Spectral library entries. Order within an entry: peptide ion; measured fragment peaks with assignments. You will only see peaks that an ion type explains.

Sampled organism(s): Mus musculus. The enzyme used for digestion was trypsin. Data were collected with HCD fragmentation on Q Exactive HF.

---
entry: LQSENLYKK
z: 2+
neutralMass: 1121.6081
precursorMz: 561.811
mass: [86.097, 881.474, 129.102, 242.150, 225.123, 496.758, 147.113, 84.081, 496.265, 275.209, 438.271, 130.087, 444.208, 992.512, 331.124, 292.165, 665.397, 794.439, 555.241, 505.271, 552.801, 1009.533, 101.071, 551.359, 136.076, 863.463, 84.045, 214.155, 257.197, 102.055, 228.135, 200.139, 329.182, 391.196, 217.081, 441.243]
y: [100, 84, 39, 38, 28, 27, 21, 21, 18, 15, 14, 11, 11, 10, 10, 10, 9, 8, 8, 7, 6, 5, 5, 5, 5, 5, 4, 4, 4, 3, 3, 3, 3, 3, 3, 2]
ann: ["imm(L/I)", "y7", "y1-18", "b2", "b2-17", "y8-17(2+)", "y1", "imm(K-17)", "y8-18(2+)", "y2", "y3", "y1-17", "internal SENL", "y8-17", "internal SEN", "internal YK", "y5", "y6", "b5-17", "y8(2+)", "precursor-18(2+)", "y8", "imm(Q)", "y4", "imm(Y)", "y7-18", "imm(E-18)", "a2", "y2-18", "imm(E)", "internal NL", "internal NL-28", "b3", "internal NLY", "internal SE", "y7(2+)"]
Posterior probability: 99%

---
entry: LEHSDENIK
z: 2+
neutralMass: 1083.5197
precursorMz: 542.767
mass: [86.097, 129.102, 147.113, 84.081, 130.086, 110.071, 374.240, 503.283, 825.346, 533.767, 711.295, 260.198, 582.257, 938.431, 102.056]
y: [100, 89, 68, 64, 51, 24, 24, 22, 21, 19, 14, 13, 9, 8, 7]
ann: ["imm(L/I)", "y1-18", "y1", "imm(K-17)", "y1-17", "imm(H)", "y3", "y4", "b7", "precursor-18(2+)", "b6", "y2", "b5", "b8", "imm(E)"]
Posterior probability: 95%

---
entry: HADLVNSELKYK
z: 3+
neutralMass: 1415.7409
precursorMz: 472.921
mass: [129.103, 437.215, 110.072, 136.076, 147.113, 536.287, 130.086, 324.130, 767.428, 310.176, 551.357, 881.468, 209.103, 102.055, 409.217, 680.397, 864.444, 650.325, 508.287, 438.272, 306.120]
y: [100, 90, 49, 46, 42, 32, 26, 25, 22, 22, 21, 18, 17, 17, 15, 14, 13, 13, 13, 11, 11]
ann: ["y1-18", "b4", "imm(H)", "imm(Y)", "y1", "b5", "y1-17", "b3", "y6", "y2", "y4", "y7", "b2", "imm(E)", "a4", "y5", "y7-17", "b6", "a5", "y3", "b3-18"]
Posterior probability: 99%

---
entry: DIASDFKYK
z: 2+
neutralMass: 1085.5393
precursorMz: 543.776
mass: [201.123, 86.097, 858.435, 129.102, 229.118, 84.081, 787.399, 147.113, 585.338, 429.721, 130.087, 310.176, 120.081, 274.103, 700.369, 276.170, 300.155, 421.172, 438.271, 840.424, 292.167, 486.267]
y: [100, 53, 26, 26, 23, 11, 11, 10, 6, 6, 6, 5, 5, 5, 4, 4, 4, 3, 3, 3, 3, 2]
ann: ["a2", "imm(L/I)", "y7", "y1-18", "b2", "imm(K-17)", "y6", "y1", "y4", "y7(2+)", "y1-17", "y2", "imm(F)", "internal ASD", "y5", "internal FK", "b3", "internal ASDF", "y3", "y7-18", "y2-18", "y8(2+)"]
Posterior probability: 99%

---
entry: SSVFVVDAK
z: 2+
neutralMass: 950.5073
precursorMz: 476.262
mass: [72.081, 120.081, 129.102, 678.382, 218.150, 256.129, 531.315, 432.245, 147.113, 175.071, 147.076, 333.177, 84.081, 130.087, 461.237, 274.141, 467.260]
y: [100, 30, 27, 21, 17, 17, 16, 15, 12, 12, 11, 10, 10, 5, 4, 4, 4]
ann: ["imm(V)", "imm(F)", "y1-18", "y6", "y2", "b3-18", "y5", "y4", "y1", "b2", "a2", "y3", "imm(K-17)", "y1-17", "internal FVVD", "b3", "precursor-18(2+)"]
Posterior probability: 99%

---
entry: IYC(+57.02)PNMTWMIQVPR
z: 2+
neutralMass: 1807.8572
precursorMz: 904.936
mass: [1372.685, 1030.551, 929.503, 249.159, 133.043, 272.171, 277.154, 743.424, 612.382, 1161.590, 136.076, 499.298, 437.185, 1275.632, 1532.717, 371.239, 212.103, 372.133, 758.354, 686.849, 175.119, 766.858, 1355.663, 324.100, 757.851, 503.175, 258.090, 409.194, 444.190, 255.144, 761.314, 419.176, 159.092, 1258.612, 242.150]
y: [100, 37, 35, 28, 28, 24, 23, 19, 17, 17, 16, 15, 15, 12, 11, 11, 10, 9, 7, 6, 6, 5, 4, 4, 4, 3, 3, 3, 3, 2, 2, 2, 2, 2, 2]
ann: ["y11", "y8", "y7", "a2", "imm(C(cam))", "y2", "b2", "y6", "y5", "y9", "imm(Y)", "y4", "b3", "y10", "y12", "y3", "internal PN", "internal C(+57.02)PN", "y12-17(2+)", "y11(2+)", "y1", "y12(2+)", "y11-17", "internal YC(+57.02)", "y12-18(2+)", "internal C(+57.02)PNM", "internal C(+57.02)P", "a3", "internal PNMT", "y2-17", "b6-18", "b3-18", "imm(W)", "y10-17", "internal IQ"]
Posterior probability: 99%